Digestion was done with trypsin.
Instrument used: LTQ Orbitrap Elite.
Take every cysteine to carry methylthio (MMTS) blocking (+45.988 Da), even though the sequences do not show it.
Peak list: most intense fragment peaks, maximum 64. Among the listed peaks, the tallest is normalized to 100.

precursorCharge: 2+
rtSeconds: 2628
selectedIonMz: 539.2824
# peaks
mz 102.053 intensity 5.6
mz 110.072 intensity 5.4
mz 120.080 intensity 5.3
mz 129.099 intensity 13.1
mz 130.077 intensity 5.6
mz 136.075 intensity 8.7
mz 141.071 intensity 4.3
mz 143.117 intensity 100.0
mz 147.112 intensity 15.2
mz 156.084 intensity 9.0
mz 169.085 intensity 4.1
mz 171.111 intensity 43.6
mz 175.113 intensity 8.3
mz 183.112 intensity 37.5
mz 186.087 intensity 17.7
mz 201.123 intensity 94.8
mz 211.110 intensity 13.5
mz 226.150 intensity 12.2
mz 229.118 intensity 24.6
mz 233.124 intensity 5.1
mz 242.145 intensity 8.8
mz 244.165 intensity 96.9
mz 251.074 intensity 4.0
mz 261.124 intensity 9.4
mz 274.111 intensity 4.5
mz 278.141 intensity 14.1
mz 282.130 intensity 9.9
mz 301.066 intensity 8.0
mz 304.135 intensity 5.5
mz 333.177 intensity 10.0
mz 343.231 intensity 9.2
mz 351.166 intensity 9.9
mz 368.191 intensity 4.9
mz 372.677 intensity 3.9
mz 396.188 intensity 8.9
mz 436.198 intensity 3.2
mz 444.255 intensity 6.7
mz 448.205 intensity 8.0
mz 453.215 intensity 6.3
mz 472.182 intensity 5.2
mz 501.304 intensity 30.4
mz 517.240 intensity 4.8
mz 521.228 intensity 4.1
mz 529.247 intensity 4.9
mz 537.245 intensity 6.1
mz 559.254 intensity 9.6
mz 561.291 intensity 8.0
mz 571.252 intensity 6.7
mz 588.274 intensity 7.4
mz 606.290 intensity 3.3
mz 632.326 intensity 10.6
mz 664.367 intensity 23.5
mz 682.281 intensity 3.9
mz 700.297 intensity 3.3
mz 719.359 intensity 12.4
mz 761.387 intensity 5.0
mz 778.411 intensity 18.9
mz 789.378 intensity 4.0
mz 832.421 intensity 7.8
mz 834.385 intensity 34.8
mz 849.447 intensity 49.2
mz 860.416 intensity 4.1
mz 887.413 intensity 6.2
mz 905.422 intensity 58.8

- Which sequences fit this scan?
  EVANYGTVPK
How sure: confident

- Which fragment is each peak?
  imm Y = 136.08, int. VA-CO = 143.12, y1 = 147.11, int. VA = 171.11, int. AN = 186.09, a2 = 201.12, b2-H2O = 211.11, b2 = 229.12, y2 = 244.17, y3 = 343.23, b4-H2O = 396.19, y5 = 501.30, b5-H2O = 559.25, y6 = 664.37, y7-NH3 = 761.39, y7 = 778.41, y8-NH3 = 832.42, y8 = 849.45

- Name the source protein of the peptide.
  Sulfhydryl oxidase (HPBE_LOCUS15787, A0A183G339), residues 16 to 25.

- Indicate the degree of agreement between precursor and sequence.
  Error in ppm: 0.0 (calculated m/z 539.2824).

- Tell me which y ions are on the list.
  y1, y2, y3, y5, y6, y7 and y8.